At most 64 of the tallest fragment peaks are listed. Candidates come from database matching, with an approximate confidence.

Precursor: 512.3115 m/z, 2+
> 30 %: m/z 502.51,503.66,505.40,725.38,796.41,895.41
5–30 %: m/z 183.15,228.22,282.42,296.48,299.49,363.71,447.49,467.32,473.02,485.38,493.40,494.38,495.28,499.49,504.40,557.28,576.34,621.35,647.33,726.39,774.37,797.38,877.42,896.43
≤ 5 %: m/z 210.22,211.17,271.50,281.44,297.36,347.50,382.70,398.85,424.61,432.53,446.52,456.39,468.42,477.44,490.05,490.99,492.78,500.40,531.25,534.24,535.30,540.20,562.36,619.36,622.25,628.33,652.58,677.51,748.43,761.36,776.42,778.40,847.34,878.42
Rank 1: KVAPAPLAEK (almost certain)
Calculated mass: 1022.6124 Da; Precursor error: -3.9 ppm; Intensity explained: 56%; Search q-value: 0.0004; Protein: 60S ribosomal protein L7a (BEMITA_LOCUS9094, A0A9P0AEY9); Position in protein: 14-23; Order not fixed by the main ion series: P6-L7, E9-K10
Ions assigned: 210.22 -> b2-18, 211.17 -> b2-17, 228.22 -> b2, 467.32 -> b5, 468.42 -> b5+i, 503.66 -> precursor-18(2+), 557.28 -> y5, 628.33 -> y6, 677.51 -> b7, 725.38 -> y7, 726.39 -> y7+i, 748.43 -> b8, 778.40 -> y8-18, 796.41 -> y8, 797.38 -> y8+i, 895.41 -> y9, 896.43 -> y9+i

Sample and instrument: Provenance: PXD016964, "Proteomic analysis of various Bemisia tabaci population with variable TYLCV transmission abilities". Sample organism: Bemisia tabaci. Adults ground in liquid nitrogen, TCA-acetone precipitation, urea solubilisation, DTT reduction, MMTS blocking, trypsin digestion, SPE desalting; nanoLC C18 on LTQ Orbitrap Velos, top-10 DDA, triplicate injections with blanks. The proteins were cleaved with trypsin. The measurements were made on LTQ Orbitrap Velos. Fragment masses are of low resolution, good to about 0.5 m/z.